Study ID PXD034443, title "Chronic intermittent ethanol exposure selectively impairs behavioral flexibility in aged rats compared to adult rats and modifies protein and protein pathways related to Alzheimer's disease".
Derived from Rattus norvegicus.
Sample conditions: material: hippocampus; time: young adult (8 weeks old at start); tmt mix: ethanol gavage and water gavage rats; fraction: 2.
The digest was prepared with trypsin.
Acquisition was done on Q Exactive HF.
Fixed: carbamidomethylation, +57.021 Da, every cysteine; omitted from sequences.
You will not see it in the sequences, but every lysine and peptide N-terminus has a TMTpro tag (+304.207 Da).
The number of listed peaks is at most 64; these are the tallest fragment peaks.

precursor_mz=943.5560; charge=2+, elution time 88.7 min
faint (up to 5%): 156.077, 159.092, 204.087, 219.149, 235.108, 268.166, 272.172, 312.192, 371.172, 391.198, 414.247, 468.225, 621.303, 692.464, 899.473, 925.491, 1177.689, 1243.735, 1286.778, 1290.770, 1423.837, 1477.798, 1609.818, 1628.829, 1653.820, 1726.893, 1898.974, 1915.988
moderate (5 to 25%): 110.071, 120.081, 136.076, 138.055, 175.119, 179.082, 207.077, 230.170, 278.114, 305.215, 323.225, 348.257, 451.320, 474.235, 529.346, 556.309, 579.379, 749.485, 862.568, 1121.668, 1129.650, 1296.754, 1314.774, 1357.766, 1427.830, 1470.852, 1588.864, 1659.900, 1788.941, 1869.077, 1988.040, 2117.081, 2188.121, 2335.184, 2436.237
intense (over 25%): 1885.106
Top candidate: ERPETVLIDLIQR
Estimated confidence: good, 90%
Not ruled out: n/a
Mods: only the fixed ones | Calculated monoisotopic mass: 1885.0958 Da | Mass error: +0.9 ppm | Explained intensity: 12% | Protein match: Serine/threonine-protein kinase TAO1 (Taok1, O88664) | Location: 284-296 | Organism: Rattus norvegicus | Neutral mass: 1885.097 Da | Order not fixed by the main ion series: E1-R2, P3-L7, I8-D9, I11-Q12
Marked peaks:
1357.766,b(9)+
529.346,y(4)+
175.119,y(1)+
1296.754,y(11)+
305.215,tag ion
1129.650,b(7)+
1470.852,b(10)+